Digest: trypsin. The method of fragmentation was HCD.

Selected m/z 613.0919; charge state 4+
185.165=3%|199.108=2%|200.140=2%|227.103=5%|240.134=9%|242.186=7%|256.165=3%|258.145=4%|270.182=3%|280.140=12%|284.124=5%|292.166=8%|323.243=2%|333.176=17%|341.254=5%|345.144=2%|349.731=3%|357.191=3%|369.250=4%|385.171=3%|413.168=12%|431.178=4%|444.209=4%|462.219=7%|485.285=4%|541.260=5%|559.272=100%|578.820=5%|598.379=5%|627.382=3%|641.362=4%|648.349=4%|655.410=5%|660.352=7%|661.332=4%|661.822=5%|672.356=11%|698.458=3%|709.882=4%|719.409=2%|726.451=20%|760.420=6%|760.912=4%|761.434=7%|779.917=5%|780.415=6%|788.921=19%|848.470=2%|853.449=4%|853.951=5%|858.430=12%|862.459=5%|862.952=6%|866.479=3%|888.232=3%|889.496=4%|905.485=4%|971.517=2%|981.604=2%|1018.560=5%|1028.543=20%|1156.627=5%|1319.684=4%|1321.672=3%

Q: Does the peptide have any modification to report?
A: None to report.

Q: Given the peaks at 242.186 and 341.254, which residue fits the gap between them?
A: The gap equals 99.068 and corresponds to valine (V), which has a residue mass of 99.068.

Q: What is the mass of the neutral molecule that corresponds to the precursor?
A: It is 2448.338 Da, since (m/z − 1.00728) × 4 gives that value.

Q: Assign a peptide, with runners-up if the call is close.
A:
- IKVLGSGAFGTVYKGLWIPEGEK [99%]

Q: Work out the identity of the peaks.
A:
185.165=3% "?"|199.108=2% "int(PE-CO)"|200.140=2% "?"|227.103=5% "int(PE)"|240.134=9% "?"|242.186=7% "b2"|256.165=3% "?"|258.145=4% "y2-H2O"|270.182=3% "int(VLG)"|280.140=12% "y5^2"|284.124=5% "int(PEG)"|292.166=8% "int(YK)"|323.243=2% "b3-H2O"|333.176=17% "y3"|341.254=5% "b3"|345.144=2% "?"|349.731=3% "?"|357.191=3% "int(GLW)"|369.250=4% "?"|385.171=3% "?"|413.168=12% "int(PEGE)"|431.178=4% "?"|444.209=4% "y4-H2O"|462.219=7% "y4"|485.285=4% "int(KGLW)"|541.260=5% "y5-H2O"|559.272=100% "y5"|578.820=5% "y10^2"|598.379=5% "?"|627.382=3% "?"|641.362=4% "?"|648.349=4% "?"|655.410=5% "b7"|660.352=7% "y11^2"|661.332=4% "?"|661.822=5% "?"|672.356=11% "y6"|698.458=3% "a8"|709.882=4% "y12^2"|719.409=2% "?"|726.451=20% "b8"|760.420=6% "?"|760.912=4% "?"|761.434=7% "?"|779.917=5% "y14-H2O^2"|780.415=6% "y14-NH3^2"|788.921=19% "y14^2"|848.470=2% "?"|853.449=4% "y15-H2O^2"|853.951=5% "y15-NH3^2"|858.430=12% "y7"|862.459=5% "y15^2"|862.952=6% "?"|866.479=3% "?"|888.232=3% "?"|889.496=4% "b17^2"|905.485=4% "?"|971.517=2% "y8"|981.604=2% "?"|1018.560=5% "?"|1028.543=20% "y9"|1156.627=5% "y10"|1319.684=4% "y11"|1321.672=3% "?"

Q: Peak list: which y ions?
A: y3, y4, y5, y6, y7, y8, y9, y10, y11, y12, y14 and y15.

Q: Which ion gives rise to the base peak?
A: The identity of the m/z 559.272 peak is y5: the last 5 residues (PEGEK), charge 1+.

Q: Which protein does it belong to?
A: Epidermal growth factor receptor (EGFR, P00533), residues 715 to 737.